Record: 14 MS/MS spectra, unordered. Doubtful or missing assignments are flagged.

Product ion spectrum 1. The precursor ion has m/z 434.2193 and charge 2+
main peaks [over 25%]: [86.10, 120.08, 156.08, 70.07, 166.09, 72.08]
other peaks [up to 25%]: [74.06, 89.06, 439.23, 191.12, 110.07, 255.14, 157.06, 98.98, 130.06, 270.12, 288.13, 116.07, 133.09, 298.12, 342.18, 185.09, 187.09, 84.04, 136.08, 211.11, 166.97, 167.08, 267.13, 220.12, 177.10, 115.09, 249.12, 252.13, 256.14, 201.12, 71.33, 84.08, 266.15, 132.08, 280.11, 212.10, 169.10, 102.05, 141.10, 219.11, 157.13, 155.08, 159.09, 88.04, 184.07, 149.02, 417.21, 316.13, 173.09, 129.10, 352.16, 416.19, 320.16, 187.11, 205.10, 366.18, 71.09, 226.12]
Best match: EWLPSVH
Est. probability: 0.95
Precursor error: -5.3 ppm
Matched intensity: 47%
Order taken from the database: E1-W2
Annotation: immonium P = 70.07, immonium V = 72.08, immonium E-H2O = 84.04, immonium L/I = 86.10, a1+ = 102.05, immonium H = 110.07, y1+ = 156.08, immonium W = 159.09, internal PS-H2O = 167.08, internal SV-H2O = 169.10, internal PS = 185.09, internal SV = 187.11, y4++ = 220.12, y2+ = 255.14, a2+ = 288.13, b2-H2O+ = 298.12, b2+ = 316.13, y3+ = 342.18, y4+ = 439.23

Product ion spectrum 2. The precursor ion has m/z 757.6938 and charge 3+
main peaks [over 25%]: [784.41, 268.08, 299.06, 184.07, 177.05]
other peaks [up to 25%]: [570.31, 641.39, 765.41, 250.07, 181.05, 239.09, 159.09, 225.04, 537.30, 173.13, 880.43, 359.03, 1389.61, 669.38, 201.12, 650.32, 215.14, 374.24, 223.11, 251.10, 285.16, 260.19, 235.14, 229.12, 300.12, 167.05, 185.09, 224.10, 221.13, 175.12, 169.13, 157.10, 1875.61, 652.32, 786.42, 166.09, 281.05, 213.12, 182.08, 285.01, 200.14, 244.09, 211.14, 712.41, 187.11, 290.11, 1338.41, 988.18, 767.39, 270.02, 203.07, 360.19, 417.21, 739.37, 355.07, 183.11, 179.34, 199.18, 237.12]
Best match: QRVWVDPSDGSYDLDYNLK selected as M+1
Est. probability: 0.99
Matched intensity: 33%
Order taken from the database: Q1-R2, V3-W4, S8-Y12, L18-K19
Annotation: immonium W = 159.09, y2+ = 260.19, b2+ = 285.16, y3+ = 374.24, y4+ = 537.30, b4+ = 570.31, a5+ = 641.39, y5+ = 652.32, b5+ = 669.38, y6+ = 765.41, b6-NH3+ = 767.39, b6+ = 784.41, y7+ = 880.43, y12+ = 1389.61

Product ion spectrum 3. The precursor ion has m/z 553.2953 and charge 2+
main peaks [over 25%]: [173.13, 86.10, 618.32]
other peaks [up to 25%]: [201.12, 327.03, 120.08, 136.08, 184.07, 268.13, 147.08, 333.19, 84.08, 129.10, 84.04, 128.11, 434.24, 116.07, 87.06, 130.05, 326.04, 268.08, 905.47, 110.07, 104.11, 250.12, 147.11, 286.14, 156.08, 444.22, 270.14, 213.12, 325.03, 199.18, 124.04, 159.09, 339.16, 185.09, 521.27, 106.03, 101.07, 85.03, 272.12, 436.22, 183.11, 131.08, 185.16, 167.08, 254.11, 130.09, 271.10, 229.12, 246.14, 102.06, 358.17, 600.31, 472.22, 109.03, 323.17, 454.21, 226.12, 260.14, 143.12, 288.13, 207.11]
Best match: SISSIPSTWK
Est. probability: 0.99
Precursor error: -4.9 ppm
Matched intensity: 58%
Order taken from the database: S1-I2, S3-I5
Annotation: immonium K-NH3 = 84.08, immonium L/I = 86.10, y1-H2O+ = 129.10, y1-NH3+ = 130.09, y1+ = 147.11, immonium W = 159.09, internal PS-H2O = 167.08, a2+ = 173.13, b2-H2O+ = 183.11, internal PS = 185.09, b2+ = 201.12, internal TW-CO = 260.14, internal PST-H2O = 268.13, b3-H2O+ = 270.14, internal PST = 286.14, internal TW = 288.13, y2+ = 333.19, y3+ = 434.24, internal PSTW = 472.22, y4+ = 521.27, y5-H2O+ = 600.31, y5+ = 618.32, y8+ = 905.47

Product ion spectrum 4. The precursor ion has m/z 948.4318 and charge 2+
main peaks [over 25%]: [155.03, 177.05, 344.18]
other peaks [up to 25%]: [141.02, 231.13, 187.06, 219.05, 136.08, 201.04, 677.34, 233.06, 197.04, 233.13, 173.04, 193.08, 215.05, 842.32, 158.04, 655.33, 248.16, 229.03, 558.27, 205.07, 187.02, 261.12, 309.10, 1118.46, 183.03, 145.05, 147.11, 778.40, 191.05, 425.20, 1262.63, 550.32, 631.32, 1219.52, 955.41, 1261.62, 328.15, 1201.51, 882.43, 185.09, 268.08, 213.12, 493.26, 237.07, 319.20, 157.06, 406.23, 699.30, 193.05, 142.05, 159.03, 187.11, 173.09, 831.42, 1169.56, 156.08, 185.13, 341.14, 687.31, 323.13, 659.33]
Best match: SSEQTGHDLYTPSSSATK
Est. probability: 0.99
Precursor error: -2.9 ppm
Matched intensity: 21%
Order taken from the database: S1-H7, P12-S13
Annotation: immonium Y = 136.08, y1+ = 147.11, b2-H2O+ = 157.06, y2-NH3+ = 231.13, y2+ = 248.16, y3+ = 319.20, y4+ = 406.23, y5+ = 493.26, y7-H2O+ = 659.33, y7+ = 677.34, y8+ = 778.40, b8+ = 842.32, b9+ = 955.41, b10+ = 1118.46, y11+ = 1169.56, b11-H2O+ = 1201.51, b11+ = 1219.52

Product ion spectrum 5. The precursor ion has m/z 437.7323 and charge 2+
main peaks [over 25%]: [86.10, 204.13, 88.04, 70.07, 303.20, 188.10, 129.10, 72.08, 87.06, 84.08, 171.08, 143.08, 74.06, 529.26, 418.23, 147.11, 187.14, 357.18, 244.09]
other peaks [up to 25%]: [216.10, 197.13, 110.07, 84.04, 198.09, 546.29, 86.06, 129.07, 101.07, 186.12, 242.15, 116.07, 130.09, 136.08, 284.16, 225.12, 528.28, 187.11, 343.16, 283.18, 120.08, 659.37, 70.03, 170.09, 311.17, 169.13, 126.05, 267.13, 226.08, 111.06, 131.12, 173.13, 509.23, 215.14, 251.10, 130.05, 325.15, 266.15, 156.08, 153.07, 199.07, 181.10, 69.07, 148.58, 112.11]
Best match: NTIQDVGK
Est. probability: 0.99
Precursor error: -6.3 ppm
Matched intensity: 71%
Order taken from the database: N1-T2
Annotation: immonium V = 72.08, immonium T = 74.06, immonium Q-NH3 = 84.04, immonium K-NH3 = 84.08, immonium L/I = 86.10, a1+ = 87.06, immonium D = 88.04, immonium Q = 101.07, y1-H2O+ = 129.10, y1-NH3+ = 130.09, y1+ = 147.11, y2-H2O+ = 186.12, y2-NH3+ = 187.11, internal TI-CO = 187.14, a2+ = 188.10, internal TI-H2O = 197.13, b2-H2O+ = 198.09, b2-NH3+ = 199.07, y2+ = 204.13, internal TI = 215.14, b2+ = 216.10, internal IQ = 242.15, internal QD = 244.09, y3+ = 303.20, b3-H2O+ = 311.17, internal QDV = 343.16, internal IQD = 357.18, y4+ = 418.23, y5-H2O+ = 528.28, y5-NH3+ = 529.26, y5+ = 546.29, y6+ = 659.37

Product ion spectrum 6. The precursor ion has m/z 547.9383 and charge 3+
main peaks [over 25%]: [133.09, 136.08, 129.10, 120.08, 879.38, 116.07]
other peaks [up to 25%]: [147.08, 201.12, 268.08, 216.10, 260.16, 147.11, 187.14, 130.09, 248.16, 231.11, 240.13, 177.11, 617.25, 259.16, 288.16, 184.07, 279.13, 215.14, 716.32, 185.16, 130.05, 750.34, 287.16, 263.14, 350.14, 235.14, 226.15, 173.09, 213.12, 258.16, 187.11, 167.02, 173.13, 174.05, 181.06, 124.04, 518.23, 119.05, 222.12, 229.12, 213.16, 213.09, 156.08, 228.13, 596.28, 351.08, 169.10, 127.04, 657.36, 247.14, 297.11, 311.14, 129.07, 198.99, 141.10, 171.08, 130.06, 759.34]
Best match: EKYDPDHVFYVTK selected as M+1
Est. probability: 0.75
Other candidates: other (prob. 0.25)
Annotation: y2-NH3++ = 116.07, immonium F = 120.08, y1-H2O+ = 129.10, y1-NH3+ = 130.09, immonium Y = 136.08, y1+ = 147.11, b2-H2O+ = 240.13, y2+ = 248.16, internal PDH = 350.14, b4-H2O+ = 518.23, internal PDHVF = 596.28, y5+ = 657.36, internal PDHVFY = 759.34

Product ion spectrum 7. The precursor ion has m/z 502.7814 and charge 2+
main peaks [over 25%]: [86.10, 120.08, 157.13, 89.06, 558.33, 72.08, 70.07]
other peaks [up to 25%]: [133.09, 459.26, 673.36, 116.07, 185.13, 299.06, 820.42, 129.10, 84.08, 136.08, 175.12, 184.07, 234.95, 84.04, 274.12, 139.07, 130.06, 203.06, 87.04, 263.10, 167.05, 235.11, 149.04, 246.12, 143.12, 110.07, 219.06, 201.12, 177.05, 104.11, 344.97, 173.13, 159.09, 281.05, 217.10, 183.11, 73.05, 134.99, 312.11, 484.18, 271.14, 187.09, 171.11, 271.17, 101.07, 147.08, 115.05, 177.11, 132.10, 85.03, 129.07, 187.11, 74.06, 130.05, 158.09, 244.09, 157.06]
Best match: AIFDVGNLR
Est. probability: 0.99
Precursor error: +3.2 ppm
Matched intensity: 53%
Order taken from the database: A1-I2, G6-L8
Annotation: immonium V = 72.08, immonium L/I = 86.10, immonium F = 120.08, a2+ = 157.13, y1-NH3+ = 158.09, y1+ = 175.12, b2+ = 185.13, internal FD-CO = 235.11, internal FD = 263.10, internal VGN = 271.14, y2-NH3+ = 271.17, y4+ = 459.26, y5+ = 558.33, y6+ = 673.36, y7+ = 820.42

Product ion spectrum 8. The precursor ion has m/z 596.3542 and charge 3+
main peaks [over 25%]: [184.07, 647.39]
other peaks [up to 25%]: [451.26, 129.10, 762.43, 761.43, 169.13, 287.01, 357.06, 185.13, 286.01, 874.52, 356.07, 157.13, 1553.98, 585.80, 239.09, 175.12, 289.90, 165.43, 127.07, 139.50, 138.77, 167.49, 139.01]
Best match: IAAGKGPLGFLNPVLYR selected as M+1
Est. probability: 0.90
Matched intensity: 29%
Order taken from the database: I1-A2, A3-F10, P13-V14, L15-Y16
Annotation: a2+ = 157.13, y1+ = 175.12, b2+ = 185.13, y3+ = 451.26, y5+ = 647.39, y6+ = 761.43, y6+ 13C = 762.43, y7+ = 874.52

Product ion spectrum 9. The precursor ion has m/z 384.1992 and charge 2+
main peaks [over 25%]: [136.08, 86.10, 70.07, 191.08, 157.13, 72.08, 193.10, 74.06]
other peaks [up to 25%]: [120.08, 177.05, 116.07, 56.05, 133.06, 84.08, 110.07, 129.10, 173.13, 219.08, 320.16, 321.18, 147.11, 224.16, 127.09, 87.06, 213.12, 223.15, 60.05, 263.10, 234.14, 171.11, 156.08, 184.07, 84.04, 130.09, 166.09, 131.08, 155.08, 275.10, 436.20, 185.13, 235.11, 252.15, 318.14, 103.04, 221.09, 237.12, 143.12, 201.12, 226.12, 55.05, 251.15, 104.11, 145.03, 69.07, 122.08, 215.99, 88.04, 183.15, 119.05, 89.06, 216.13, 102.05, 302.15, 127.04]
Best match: AIFDSSK
Est. probability: 0.70
Other candidates: other (prob. 0.30)
Annotation: immonium S = 60.05, immonium K-NH3 = 84.08, immonium L/I = 86.10, immonium D = 88.04, immonium F = 120.08, y1-H2O+ = 129.10, y1-NH3+ = 130.09, y1+ = 147.11, a2+ = 157.13, b2+ = 185.13, y2-H2O+ = 216.13, y2+ = 234.14, y3+ = 321.18, y4+ = 436.20

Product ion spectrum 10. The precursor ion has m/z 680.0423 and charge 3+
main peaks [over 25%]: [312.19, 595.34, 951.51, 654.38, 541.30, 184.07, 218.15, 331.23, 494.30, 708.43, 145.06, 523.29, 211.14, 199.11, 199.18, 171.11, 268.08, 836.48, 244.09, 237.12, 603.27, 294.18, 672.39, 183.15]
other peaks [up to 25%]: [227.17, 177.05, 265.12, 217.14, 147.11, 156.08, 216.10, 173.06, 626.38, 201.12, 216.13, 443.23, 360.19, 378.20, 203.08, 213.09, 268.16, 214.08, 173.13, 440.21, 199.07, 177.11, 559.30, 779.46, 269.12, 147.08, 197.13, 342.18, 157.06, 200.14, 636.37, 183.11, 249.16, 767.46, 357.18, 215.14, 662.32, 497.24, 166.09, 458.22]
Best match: ETSKLILSSGAN[Deamidated]GALTYLAK
Est. probability: 0.90
Precursor error: +2.8 ppm
Matched intensity: 42%
Protein: Uncharacterized protein (CAN33_0045600, A0A254TPV7)
Order taken from the database: E1-L5, L7-A11
Annotation: y1+ = 147.11, y2-H2O+ = 200.14, y2-NH3+ = 201.12, b2-H2O+ = 213.09, internal SGA = 216.10, y2+ = 218.15, internal GAN[Deamidated] = 244.09, y3+ = 331.23, internal N[Deamidated]GAL = 357.18, internal LTY-H2O = 360.19, internal LTY = 378.20, y4+ = 494.30, b5-H2O+ = 541.30, b5+ = 559.30, y5+ = 595.34, b6-H2O+ = 654.38, b6+ = 672.39, y6+ = 708.43, b7-H2O+ = 767.46, y7+ = 779.46, y8+ = 836.48, y9+ = 951.51

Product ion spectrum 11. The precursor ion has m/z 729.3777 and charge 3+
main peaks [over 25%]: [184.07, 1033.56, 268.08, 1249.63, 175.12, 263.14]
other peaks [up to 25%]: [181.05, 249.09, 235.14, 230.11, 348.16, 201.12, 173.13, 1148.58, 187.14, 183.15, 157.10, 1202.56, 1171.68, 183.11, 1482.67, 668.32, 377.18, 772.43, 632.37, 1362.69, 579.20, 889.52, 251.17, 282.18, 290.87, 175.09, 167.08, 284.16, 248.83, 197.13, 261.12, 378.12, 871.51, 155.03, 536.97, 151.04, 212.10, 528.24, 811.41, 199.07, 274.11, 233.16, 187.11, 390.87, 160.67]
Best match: M[Oxidation]TVVTQFITDGSGSLSEIKR selected as M+1
Est. probability: 0.90
Matched intensity: 27%
Protein: 1,4-beta-D-glucan cellobiohydrolase A (cbhA, Q9UVS9)
Order taken from the database: M1-T2, V4-I8, G11-S12, G13-L15, S16-K19
Annotation: y1+ = 175.12, b2+ = 249.09, b3-CH4SO+ = 284.16, b3+ = 348.16, internal TQF = 377.18, y5+ = 632.37, y8-H2O+ = 871.51, y8+ = 889.52, y10+ = 1033.56, y11+ = 1148.58, y12+ = 1249.63

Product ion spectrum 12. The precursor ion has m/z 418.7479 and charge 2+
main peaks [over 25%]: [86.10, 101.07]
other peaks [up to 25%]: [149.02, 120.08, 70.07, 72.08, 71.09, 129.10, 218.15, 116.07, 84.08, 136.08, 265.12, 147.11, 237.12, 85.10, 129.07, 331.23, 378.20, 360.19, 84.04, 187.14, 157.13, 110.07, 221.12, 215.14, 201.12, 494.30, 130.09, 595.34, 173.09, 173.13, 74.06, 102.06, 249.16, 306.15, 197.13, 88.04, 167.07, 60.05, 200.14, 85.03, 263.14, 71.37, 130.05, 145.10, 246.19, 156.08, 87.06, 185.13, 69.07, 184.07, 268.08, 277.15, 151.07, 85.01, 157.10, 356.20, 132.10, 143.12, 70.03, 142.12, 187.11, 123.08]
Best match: GALTYLAK
Est. probability: 0.95
Precursor error: +1.1 ppm
Matched intensity: 49%
Order taken from the database: G1-A2
Annotation: immonium T = 74.06, immonium K-NH3 = 84.08, immonium L/I = 86.10, a2+ = 101.07, b2+ = 129.07, y1-H2O+ = 129.10, y1-NH3+ = 130.09, immonium Y = 136.08, y1+ = 147.11, y2-H2O+ = 200.14, y2-NH3+ = 201.12, y2+ = 218.15, y3+ = 331.23, internal LTY-H2O = 360.19, internal LTY = 378.20, y4+ = 494.30, y5+ = 595.34

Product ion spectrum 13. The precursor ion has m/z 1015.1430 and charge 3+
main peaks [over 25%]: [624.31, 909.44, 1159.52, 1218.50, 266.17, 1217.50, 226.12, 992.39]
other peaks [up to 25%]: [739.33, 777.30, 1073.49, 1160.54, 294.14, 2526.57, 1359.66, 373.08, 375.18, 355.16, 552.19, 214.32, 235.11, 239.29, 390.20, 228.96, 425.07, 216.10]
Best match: SAFGGSATNLSNQDFVSSLSYGLDSFQSR selected as M+1
Est. probability: 0.50
Other candidates: SAFGGSATN[Deamidated]LSNQDFVSSLSYGLDSFQSR (prob. 0.05); other (prob. 0.45)
Annotation (first sequence): internal TN = 216.10, internal SF = 235.11, y3+ = 390.20, y5+ = 624.31, y6+ = 739.33, y8+ = 909.44, y10+ = 1159.52, y12+ = 1359.66

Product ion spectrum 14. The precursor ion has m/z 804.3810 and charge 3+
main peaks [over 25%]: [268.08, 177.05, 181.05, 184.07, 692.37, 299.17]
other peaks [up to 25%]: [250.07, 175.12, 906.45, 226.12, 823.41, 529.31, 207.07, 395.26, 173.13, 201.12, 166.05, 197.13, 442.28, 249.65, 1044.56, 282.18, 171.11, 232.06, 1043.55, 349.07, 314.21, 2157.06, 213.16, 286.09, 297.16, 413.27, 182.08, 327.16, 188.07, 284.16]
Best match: GIQINDPSINSDSVM[Oxidation]MYSPAVR selected as M+1
Est. probability: 0.50
Other candidates: GIQIN[Deamidated]DPSINSDSVM[Oxidation]MYSPAVR (prob. 0.20); GIQINDPSIN[Deamidated]SDSVM[Oxidation]MYSPAVR (prob. 0.15)
Annotation (first sequence): b2+ = 171.11, y1+ = 175.12, b3+ = 299.17, y4+ = 442.28, y5+ = 529.31, y6+ = 692.37, y7+ = 823.41, y8-CH4SO+ = 906.45

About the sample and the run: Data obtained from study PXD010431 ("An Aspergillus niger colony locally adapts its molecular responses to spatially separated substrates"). Derived from Aspergillus niger. Colony section proteins digested with trypsin; peptides analysed by LC-MS/MS on a Q Exactive. Sample details: extract: tryptic peptides. The digesting enzyme was trypsin. The mass spectrometer was Q Exactive.